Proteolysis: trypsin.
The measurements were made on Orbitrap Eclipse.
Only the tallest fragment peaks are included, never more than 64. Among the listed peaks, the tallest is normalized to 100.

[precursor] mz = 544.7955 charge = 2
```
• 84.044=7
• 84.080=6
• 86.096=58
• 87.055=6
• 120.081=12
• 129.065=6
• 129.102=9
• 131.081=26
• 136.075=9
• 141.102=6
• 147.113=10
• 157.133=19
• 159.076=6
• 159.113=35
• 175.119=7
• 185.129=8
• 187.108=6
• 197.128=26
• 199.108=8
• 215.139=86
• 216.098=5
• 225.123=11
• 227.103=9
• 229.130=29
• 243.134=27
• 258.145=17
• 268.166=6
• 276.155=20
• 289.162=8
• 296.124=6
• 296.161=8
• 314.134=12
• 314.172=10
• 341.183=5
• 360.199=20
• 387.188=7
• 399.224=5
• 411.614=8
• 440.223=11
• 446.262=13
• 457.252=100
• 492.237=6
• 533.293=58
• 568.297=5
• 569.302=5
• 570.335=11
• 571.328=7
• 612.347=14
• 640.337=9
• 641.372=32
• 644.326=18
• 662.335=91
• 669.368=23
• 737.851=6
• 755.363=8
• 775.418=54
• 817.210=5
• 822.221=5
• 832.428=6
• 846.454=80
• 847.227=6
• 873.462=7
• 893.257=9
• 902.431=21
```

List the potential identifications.
ELALESGIEK
Est. probability: 99%

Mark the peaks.
84.044,imm. E-18
84.080,imm. K-17
86.096,imm. L/I
129.102,y1-18
147.113,y1
157.133,LA-28 internal
185.129,LA internal
215.139,a2
225.123,b2-18
243.134,b2
258.145,y2-18
276.155,y2
296.161,b3-18
314.172,b3
387.188,LESG internal
446.262,y4
533.293,y5
644.326,y6-18
662.335,y6
775.418,y7
846.454,y8

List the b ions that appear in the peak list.
b2 and b3.